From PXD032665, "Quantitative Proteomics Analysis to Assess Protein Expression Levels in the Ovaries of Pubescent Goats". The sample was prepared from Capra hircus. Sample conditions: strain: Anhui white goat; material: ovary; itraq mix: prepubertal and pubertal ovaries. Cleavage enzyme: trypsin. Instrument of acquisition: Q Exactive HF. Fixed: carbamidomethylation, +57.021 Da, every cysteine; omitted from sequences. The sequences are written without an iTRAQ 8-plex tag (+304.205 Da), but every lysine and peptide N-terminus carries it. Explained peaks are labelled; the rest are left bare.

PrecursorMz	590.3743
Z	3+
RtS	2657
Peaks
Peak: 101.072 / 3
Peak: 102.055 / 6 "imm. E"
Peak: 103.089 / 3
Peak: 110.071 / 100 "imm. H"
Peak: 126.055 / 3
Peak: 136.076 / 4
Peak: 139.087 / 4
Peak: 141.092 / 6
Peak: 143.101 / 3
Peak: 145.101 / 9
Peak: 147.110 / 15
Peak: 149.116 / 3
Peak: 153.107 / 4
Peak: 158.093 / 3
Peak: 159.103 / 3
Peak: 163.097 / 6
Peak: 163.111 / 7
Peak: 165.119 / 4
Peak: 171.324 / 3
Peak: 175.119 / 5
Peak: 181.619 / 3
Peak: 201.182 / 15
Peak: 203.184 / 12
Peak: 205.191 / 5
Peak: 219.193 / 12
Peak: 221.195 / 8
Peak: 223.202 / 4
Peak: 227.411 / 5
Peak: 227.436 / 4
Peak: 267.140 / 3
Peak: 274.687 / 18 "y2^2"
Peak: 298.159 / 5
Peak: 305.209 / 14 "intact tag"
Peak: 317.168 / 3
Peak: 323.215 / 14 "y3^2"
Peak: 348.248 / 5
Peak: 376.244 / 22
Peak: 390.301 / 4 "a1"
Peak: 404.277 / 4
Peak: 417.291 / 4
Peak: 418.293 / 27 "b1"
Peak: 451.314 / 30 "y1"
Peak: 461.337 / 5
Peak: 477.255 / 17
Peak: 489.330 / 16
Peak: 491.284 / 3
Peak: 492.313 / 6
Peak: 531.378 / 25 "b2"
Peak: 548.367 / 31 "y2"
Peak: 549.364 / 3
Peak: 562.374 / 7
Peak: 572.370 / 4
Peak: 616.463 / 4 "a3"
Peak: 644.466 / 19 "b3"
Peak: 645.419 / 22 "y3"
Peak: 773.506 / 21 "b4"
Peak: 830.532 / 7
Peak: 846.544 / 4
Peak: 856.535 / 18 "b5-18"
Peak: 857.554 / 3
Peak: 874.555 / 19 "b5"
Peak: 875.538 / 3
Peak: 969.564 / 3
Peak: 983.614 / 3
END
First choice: LLLETHLPPK
Confidence: firm
Modifications: only the fixed ones
Molecular formula: C69[13C]14H141N19[15N]2O20
Precursor mass error: -3.5 ppm
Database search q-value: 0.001
Precursor neutral mass: 1768.101 Da
Order taken from the database: H6-L7